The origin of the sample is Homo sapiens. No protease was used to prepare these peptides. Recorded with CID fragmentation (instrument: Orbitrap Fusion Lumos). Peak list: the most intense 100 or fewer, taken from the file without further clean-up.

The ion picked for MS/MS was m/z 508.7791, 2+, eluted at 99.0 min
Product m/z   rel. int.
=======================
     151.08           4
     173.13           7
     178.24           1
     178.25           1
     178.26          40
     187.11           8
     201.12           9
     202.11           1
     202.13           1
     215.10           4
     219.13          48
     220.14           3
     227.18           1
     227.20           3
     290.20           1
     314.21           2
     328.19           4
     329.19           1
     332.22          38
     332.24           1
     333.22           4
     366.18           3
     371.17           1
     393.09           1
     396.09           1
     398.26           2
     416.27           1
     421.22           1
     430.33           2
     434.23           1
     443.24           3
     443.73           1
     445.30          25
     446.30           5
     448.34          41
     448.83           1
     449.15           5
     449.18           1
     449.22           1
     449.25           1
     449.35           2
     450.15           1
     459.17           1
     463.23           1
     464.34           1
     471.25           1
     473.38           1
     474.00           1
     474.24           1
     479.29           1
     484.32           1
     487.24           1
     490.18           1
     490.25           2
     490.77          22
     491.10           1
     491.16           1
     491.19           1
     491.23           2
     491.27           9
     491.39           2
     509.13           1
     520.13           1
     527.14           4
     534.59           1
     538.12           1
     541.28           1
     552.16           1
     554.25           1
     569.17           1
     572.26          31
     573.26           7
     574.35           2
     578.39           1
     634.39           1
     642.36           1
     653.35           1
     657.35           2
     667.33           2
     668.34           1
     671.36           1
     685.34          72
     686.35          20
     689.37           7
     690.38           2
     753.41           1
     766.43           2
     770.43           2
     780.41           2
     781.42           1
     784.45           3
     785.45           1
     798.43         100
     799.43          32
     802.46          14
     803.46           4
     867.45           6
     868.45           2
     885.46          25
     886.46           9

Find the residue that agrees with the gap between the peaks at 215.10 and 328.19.
Measured gap 113.09 versus residue mass 113.08: a match to leucine or isoleucine (L/I).

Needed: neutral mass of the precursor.
The expression (m/z − 1.00728) × 2 evaluates to 1015.544 Da.

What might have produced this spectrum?
DVIDEIISL
Reliability: 0.99
Competing matches: none in contention

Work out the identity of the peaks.
187.11 (a2+) | 201.12 (y2-H2O+) | 202.13 (y2-H2O+ isotope) | 215.10 (b2+) | 219.13 (y2+) | 220.14 (y2+ isotope) | 227.18 (int. II) | 314.21 (y3-H2O+) | 328.19 (b3+) | 329.19 (b3+ isotope) | 332.22 (y3+) | 333.22 (y3+ isotope) | 445.30 (y4+) | 446.30 (y4+ isotope) | 471.25 (int. IDEI) | 554.25 (b5-H2O+) | 572.26 (b5+) | 573.26 (b5+ isotope) | 574.35 (y5+) | 657.35 (a6+) | 667.33 (b6-H2O+) | 668.34 (b6-H2O+ isotope) | 671.36 (y6-H2O+) | 685.34 (b6+) | 686.35 (b6+ isotope) | 689.37 (y6+) | 690.38 (y6+ isotope) | 770.43 (a7+) | 780.41 (b7-H2O+) | 781.42 (b7-H2O+ isotope) | 784.45 (y7-H2O+) | 785.45 (y7-H2O+ isotope) | 798.43 (b7+) | 799.43 (b7+ isotope) | 802.46 (y7+) | 803.46 (y7+ isotope) | 867.45 (b8-H2O+) | 868.45 (b8-H2O+ isotope) | 885.46 (b8+) | 886.46 (b8+ isotope)